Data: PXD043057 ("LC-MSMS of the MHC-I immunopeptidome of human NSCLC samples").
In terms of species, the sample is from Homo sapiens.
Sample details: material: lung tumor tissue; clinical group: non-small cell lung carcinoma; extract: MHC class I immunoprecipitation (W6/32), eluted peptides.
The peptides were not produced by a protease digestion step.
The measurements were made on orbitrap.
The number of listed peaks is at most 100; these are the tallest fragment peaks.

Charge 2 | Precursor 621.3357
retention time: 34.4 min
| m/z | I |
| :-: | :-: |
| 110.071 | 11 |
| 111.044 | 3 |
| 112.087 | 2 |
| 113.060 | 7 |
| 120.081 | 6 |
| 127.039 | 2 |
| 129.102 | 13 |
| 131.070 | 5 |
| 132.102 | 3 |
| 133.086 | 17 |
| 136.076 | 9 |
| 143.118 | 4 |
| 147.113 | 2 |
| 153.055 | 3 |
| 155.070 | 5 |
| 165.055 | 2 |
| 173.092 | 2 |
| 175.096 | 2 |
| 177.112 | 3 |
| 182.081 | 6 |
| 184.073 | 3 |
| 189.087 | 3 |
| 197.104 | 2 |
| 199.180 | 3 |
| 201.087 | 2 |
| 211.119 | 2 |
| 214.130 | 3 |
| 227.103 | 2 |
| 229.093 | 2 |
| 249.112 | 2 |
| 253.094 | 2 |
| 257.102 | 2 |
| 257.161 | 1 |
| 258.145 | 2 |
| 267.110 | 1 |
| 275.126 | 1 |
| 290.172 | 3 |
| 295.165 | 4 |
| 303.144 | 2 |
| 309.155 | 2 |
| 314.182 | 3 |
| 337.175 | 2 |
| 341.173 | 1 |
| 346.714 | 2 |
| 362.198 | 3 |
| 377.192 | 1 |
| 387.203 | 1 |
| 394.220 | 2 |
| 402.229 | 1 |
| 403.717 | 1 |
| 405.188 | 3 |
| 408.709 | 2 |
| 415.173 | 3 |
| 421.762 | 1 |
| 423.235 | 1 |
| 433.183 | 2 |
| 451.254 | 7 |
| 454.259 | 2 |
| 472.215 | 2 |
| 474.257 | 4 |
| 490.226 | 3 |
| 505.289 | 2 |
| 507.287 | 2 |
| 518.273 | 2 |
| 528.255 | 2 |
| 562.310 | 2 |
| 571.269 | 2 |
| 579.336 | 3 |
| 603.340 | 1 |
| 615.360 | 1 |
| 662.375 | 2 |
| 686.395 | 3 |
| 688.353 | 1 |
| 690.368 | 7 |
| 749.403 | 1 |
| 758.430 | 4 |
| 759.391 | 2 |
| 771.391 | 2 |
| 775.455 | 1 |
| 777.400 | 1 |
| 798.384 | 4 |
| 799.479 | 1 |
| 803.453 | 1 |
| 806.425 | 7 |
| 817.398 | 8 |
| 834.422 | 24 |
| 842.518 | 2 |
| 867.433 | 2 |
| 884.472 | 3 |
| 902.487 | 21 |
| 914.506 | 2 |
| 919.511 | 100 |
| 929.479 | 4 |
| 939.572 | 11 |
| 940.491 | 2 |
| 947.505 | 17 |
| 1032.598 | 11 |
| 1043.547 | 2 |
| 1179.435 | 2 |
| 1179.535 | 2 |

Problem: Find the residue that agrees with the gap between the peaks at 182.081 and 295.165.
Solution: They sit 113.084 apart, and that matches leucine or isoleucine (L/I) (residue mass 113.084).

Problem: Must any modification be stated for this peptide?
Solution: No, there is none to report.

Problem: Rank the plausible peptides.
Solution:
1) GRYKGQSGIIY (near certain, 99%)

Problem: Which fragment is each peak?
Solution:
a9 919.511
b8 834.422
b9 947.505
imm(Y) 136.076
b8-NH3 817.398
a8 806.425
b6 690.368
y1 182.081
y2 295.165
b9^2 474.257
b2 214.130
internal-KGQ 314.182
b5 562.310
b4 505.289
internal-SGI 258.145
a6 662.375
b2-NH3 197.104
imm(R-NH3) 112.087
b8-H2O^2 408.709
b7-H2O 759.391
b6-NH3^2 337.175
b3 377.192
a7 749.403
b7 777.400
Looks chimeric with: AEEDLAQQRAL (2+, m/z 622.32): y1 132.102, b2 201.087, y5 615.360, y6 686.395, y7 799.479, y8 914.506, y9 1043.547